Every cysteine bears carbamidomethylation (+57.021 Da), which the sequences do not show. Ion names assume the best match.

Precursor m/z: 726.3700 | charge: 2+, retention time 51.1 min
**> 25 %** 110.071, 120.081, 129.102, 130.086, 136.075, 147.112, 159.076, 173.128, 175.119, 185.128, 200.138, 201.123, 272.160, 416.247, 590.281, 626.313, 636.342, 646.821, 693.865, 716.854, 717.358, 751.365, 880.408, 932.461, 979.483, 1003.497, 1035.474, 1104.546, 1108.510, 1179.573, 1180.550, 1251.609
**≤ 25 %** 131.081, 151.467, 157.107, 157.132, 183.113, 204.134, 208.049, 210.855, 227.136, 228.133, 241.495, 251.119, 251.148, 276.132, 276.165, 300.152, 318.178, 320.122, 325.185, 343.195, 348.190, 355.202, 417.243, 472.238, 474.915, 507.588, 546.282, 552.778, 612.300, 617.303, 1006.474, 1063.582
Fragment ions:
147.112 → y1+
204.134 → y2+
318.178 → y3+
417.243 → y4+
546.282 → y5+
932.461 → y8+
1003.497 → y9+
1104.546 → y10+
552.778 → y10++
1251.609 → y11+
626.313 → y11++
201.123 → b2+
348.190 → b3+
129.102 → y1-H2O+
130.086 → y1-NH3+
617.303 → y11-H2O++
183.113 → b2-H2O+
173.128 → a2+
717.358 → parent-H2O++
120.081 → Imm-F
Best hit: SIFTAEEKEVNGK
Est. probability: 0.99
Other contenders: n/a
PTMs: none | Theoretical neutral mass: 1450.7304 Da | Mass error: -3.4 ppm | Explained intensity: 38% | Backbone bonds with an ion: 9 of 12 | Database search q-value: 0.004 | Measured neutral mass: 1450.725 Da | Order not shown by the fragments: S1-I2, E6-K8

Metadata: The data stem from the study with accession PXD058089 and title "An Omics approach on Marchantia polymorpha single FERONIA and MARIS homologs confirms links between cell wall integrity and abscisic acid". The sample is from Marchantia polymorpha. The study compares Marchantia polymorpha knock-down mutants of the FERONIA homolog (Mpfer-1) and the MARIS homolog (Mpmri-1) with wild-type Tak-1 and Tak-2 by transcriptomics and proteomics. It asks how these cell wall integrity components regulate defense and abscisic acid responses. Sample details: run type: fraction series; material: thallus with rhizoids; pooled conditions: Tak-1, Tak-2, Mpfer-1, Mpmri-1; extract: strong cation exchange fractionation; fraction: SCX fraction 8. The protease used was trypsin. Instrument used: Q Exactive Plus. Fragmentation used: HCD.